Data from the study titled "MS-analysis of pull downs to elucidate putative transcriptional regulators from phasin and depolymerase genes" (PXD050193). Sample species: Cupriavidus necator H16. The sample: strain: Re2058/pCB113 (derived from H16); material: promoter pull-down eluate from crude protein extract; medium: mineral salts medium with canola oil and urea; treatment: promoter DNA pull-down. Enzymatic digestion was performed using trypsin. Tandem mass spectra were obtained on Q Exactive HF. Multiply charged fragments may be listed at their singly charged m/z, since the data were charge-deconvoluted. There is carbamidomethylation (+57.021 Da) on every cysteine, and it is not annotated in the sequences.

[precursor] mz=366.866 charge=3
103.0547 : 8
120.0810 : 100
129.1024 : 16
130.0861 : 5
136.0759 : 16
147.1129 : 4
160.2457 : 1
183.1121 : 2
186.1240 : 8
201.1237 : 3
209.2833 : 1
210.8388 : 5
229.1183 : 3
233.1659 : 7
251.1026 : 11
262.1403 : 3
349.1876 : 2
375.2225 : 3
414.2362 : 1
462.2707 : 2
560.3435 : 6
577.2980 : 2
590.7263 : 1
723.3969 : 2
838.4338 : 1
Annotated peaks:
mz,ion
147.1129,y1 +K
262.1403,y2 +D
375.2225,y3 +I
560.3435,y5 +GK
723.3969,y6 +Y
838.4338,y7 +D
129.1024,y1-H2O
130.0861,y1-NH3
233.1659,a2
186.1240,internal GK
201.1237,internal LD-CO
229.1183,internal LD
349.1876,internal YGK
414.2362,internal GKID
462.2707,internal YGKI
120.0810,imm F
136.0759,imm Y
Candidate sequences:
  FLDYGKIDK | 0.99
Mods: none
Monoisotopic mass: 1097.5757 Da
Matched intensity: 85%
Protein match: Nucleotide-binding protein H16_A3060 (H16_A3060, Q0K786)
Stretches of unproven order: F1-L2, G5-K6